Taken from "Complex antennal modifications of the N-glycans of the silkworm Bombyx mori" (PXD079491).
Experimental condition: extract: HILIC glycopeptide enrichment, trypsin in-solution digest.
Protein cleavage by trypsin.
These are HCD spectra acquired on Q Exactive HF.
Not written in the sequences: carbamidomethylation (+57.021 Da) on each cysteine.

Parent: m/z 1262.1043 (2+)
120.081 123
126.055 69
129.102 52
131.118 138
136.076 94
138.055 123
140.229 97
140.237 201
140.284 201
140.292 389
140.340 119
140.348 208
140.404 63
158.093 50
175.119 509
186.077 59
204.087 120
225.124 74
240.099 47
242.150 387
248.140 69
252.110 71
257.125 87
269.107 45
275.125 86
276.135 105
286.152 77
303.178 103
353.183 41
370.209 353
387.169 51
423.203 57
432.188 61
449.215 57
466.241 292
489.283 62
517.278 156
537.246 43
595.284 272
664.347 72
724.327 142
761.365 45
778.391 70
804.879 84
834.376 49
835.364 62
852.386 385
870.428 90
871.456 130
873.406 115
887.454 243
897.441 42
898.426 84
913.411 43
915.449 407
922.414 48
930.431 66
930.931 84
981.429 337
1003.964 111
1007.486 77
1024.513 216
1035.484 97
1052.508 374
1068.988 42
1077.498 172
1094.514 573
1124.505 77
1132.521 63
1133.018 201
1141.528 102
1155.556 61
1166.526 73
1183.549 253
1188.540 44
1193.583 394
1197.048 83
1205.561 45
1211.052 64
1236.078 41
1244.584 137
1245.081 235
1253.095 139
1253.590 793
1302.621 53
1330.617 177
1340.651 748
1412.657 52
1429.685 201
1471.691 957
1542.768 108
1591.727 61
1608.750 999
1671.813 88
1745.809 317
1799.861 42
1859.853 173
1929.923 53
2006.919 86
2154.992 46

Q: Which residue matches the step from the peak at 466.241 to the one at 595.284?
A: Taking the difference yields 129.043, in agreement with glutamate (E), residue mass 129.043.

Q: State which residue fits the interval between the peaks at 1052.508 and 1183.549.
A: Delta = 131.041; match: methionine (M) (residue mass 131.040).

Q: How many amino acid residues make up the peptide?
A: A total of 19 residues.

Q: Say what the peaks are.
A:
175.12,y1 +R
303.18,y2 +Q
466.24,y3 +Y
595.28,y4 +E
724.33,y5 +E
852.39,y6 +Q
981.43,y7 +E
1094.51,y8 +L
1193.58,y9 +V
1340.65,y10 +F
1471.69,y11 +M
1608.75,y12 +H
804.88,y12++
1745.81,y13 +H
873.41,y13++
1859.85,y14 +N
930.43,y14++
2006.92,y15 +F
1003.96,y15++
1077.50,y16++ +F
1141.53,y17++ +Q
1205.56,y18++ +Q
242.15,b2 +LQ
370.21,b3 +Q
517.28,b4 +F
664.35,b5 +F
778.39,b6 +N
915.45,b7 +H
1052.51,b8 +H
1183.55,b9 +M
1330.62,b10 +F
1429.69,b11 +V
1542.77,b12 +L
1671.81,b13 +E
1799.86,b14 +Q
158.09,y1-NH3
286.15,y2-NH3
449.22,y3-NH3
834.38,y6-H2O
835.36,y6-NH3
1591.73,y12-NH3
1068.99,y16-NH3++
1132.52,y17-H2O++
1133.02,y17-NH3++
1197.05,y18-NH3++
225.12,b2-NH3
353.18,b3-NH3
761.37,b6-NH3
897.44,b7-H2O
898.43,b7-NH3
1035.48,b8-NH3
1166.53,b9-NH3
1412.66,b11-NH3
489.28,a4
887.45,a7
1024.51,a8
1155.56,a9
1302.62,a10
1253.10,prec-H2O++
1253.59,prec-NH3++
248.14,int(QF-CO)
252.11,int(NH)
257.13,int(QQ)
269.11,int(HM)
275.13,int(HH)
276.14,int(QF)
423.20,int(QFF)
537.25,int(QFFN)
120.08,Imm-F
136.08,Imm-Y
930.93,y14++ 13C

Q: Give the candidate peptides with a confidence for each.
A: LQQFFNHHMFVLEQEEYQR - 99%

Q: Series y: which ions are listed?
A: y1, y2, y3, y4, y5, y6, y7, y8, y9, y10, y11, y12, y13, y14, y15, y16, y17 and y18.